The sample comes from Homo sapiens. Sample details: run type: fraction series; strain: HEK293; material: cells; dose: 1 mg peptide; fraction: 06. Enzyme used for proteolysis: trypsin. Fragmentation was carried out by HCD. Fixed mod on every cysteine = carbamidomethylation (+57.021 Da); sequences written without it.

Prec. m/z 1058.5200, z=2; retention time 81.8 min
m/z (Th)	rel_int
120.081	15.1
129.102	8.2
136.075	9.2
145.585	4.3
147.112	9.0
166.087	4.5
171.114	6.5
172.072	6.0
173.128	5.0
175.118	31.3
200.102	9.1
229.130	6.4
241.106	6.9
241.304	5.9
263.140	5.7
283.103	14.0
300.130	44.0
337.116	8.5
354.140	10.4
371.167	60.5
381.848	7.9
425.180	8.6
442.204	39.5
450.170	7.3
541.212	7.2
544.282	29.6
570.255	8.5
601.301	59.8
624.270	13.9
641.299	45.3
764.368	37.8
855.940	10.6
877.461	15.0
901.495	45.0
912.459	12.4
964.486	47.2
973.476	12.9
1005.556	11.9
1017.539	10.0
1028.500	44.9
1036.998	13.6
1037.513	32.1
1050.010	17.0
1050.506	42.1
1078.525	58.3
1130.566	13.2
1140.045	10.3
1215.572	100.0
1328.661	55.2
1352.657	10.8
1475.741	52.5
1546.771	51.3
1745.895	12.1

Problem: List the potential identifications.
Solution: (carb)-QQAAQAFIHNSLYGPGTNR
P(correct): 0.99

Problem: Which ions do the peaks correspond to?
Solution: y1 175.118, y5 544.282, y6 601.301, y7 764.368, y8 877.461, y9 964.486, y10 1078.525, y11 1215.572, y12 1328.661, y13 1475.741, y14 1546.771, y16 1745.895, b1 172.072, b2 300.130, b3 371.167, b4 442.204, b5 570.255, b6 641.299, b12 1352.657, b2-NH3 283.103, b3-NH3 354.140, b4-NH3 425.180, b6-NH3 624.270, precursor-NH3++ 1050.010, internal QA 200.102, imm. F 120.081, imm. Y 136.075, precursor-NH3++ M+1 1050.506

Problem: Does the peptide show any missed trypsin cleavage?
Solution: Missed cleavages: none.